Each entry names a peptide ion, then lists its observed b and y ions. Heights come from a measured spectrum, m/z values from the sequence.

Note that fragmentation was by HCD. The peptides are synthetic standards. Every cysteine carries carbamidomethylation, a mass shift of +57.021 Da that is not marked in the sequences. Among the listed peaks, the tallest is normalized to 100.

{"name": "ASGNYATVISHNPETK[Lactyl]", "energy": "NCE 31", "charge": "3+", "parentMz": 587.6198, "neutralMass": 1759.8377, "peakList": [[110.07,41,"y1(2+)"],[159.08,100,"b2"],[216.10,18,"b3"],[219.13,3,"y1"],[320.18,8,"y2"],[330.14,32,"b4"],[399.19,9,"y6(2+)"],[442.71,17,"y7(2+)"],[449.22,4,"y3"],[493.20,6,"b5"],[499.25,40,"y8(2+)"],[546.28,78,"y4"],[548.79,16,"y9(2+)"],[551.27,4,"b11(2+)"],[564.24,1,"b6"],[599.31,36,"y10(2+)"],[634.83,66,"y11(2+)"],[660.32,30,"y5"],[716.36,32,"y12(2+)"],[721.34,4,"b14(2+)"],[764.36,1,"b8"],[773.38,13,"y13(2+)"],[797.38,28,"y6"],[801.89,48,"y14(2+)"],[845.41,19,"y15(2+)"],[884.41,63,"y7"],[997.49,42,"y8"],[1096.56,17,"y9"],[1197.61,11,"y10"],[1268.65,4,"y11"]]}

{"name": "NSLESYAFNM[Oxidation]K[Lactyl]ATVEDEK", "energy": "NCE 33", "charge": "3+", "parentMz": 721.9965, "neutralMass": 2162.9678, "peakList": [[147.11,18,"y1"],[202.08,36,"b2"],[276.16,43,"y2"],[315.17,38,"b3"],[391.18,33,"y3"],[444.21,11,"b4"],[496.25,2,"y8(2+)"],[520.22,49,"y4"],[531.24,4,"b5"],[569.77,9,"y9(2+)"],[619.29,33,"y5"],[626.79,8,"y10(2+)"],[694.30,4,"b6"],[700.32,5,"y11(2+)"],[720.34,80,"y6"],[735.84,1,"y12(2+)"],[765.34,8,"b7"],[791.38,100,"y7"],[912.41,4,"b8"],[991.49,52,"y8"],[1009.44,2,"b17(2+)"],[1026.45,3,"b9"],[1138.53,15,"y9"],[1173.49,5,"b10"],[1252.57,17,"y10"],[1399.64,10,"y11"],[1470.68,5,"y12"],[1633.74,1,"y13"]]}

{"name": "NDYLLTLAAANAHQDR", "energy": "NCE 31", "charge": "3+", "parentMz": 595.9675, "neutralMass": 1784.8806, "peakList": [[175.12,100,"y1"],[230.08,25,"b2"],[290.15,8,"y2"],[313.65,6,"y5(2+)"],[393.14,24,"b3"],[406.19,2,"y7(2+)"],[418.20,4,"y3"],[441.71,1,"y8(2+)"],[477.23,19,"y9(2+)"],[533.77,2,"y10(2+)"],[555.26,7,"y4"],[584.30,12,"y11(2+)"],[619.31,1,"b5"],[626.30,8,"y5"],[640.84,2,"y12(2+)"],[720.36,5,"b6"],[740.34,23,"y6"],[806.39,1,"b15(2+)"],[882.42,17,"y8"],[904.48,51,"b8"],[953.45,20,"y9"],[1066.54,9,"y10"],[1167.59,11,"y11"],[1280.67,2,"y12"]]}

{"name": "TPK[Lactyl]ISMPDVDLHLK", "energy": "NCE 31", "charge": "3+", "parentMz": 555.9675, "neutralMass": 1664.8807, "peakList": [[147.11,35,"y1"],[199.11,9,"b2"],[199.13,1,"y3(2+)"],[200.12,1,"b3(2+)"],[255.67,3,"y4(2+)"],[256.66,1,"b4(2+)"],[260.20,24,"y2"],[300.17,15,"b5(2+)"],[313.19,4,"y5(2+)"],[362.72,11,"y6(2+)"],[397.26,31,"y3"],[399.22,34,"b3"],[414.22,1,"b7(2+)"],[420.23,4,"y7(2+)"],[468.76,100,"y8(2+)"],[510.34,39,"y4"],[512.31,39,"b4"],[599.34,81,"b5"],[625.37,85,"y5"],[634.34,1,"y11(2+)"],[724.44,48,"y6"],[730.38,25,"b6"],[760.39,1,"b13(2+)"],[839.46,61,"y7"],[936.51,72,"y8"],[942.46,16,"b8"],[1067.56,1,"y9"],[1154.59,2,"y10"],[1156.56,4,"b10"]]}